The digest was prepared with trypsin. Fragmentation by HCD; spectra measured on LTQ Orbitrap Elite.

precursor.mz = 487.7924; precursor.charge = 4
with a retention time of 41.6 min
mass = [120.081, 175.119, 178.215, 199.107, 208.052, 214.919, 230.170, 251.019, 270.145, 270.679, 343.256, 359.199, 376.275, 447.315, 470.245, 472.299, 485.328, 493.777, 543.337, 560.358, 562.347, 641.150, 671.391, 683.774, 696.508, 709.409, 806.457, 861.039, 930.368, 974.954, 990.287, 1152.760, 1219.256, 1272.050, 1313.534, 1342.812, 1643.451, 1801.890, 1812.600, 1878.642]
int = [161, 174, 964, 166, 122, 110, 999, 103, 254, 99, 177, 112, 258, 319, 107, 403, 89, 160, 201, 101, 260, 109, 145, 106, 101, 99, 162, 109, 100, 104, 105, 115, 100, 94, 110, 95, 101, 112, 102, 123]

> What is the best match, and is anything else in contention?
[TMT6plex]-IEAQNK[TMT6plex]PFDAK[TMT6plex]
ID confidence: firm

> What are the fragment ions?
- whole tag, 230.170
- b2, 472.299
- y2, 447.315
- y3, 562.347
- y1, 376.275
- b3, 543.337
- b1, 343.256
- y5, 806.457
- immonium F, 120.081
- b4, 671.391
- y4, 709.409

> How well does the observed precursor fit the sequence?
Against the calculated m/z of 487.7922, the error is +0.4 ppm.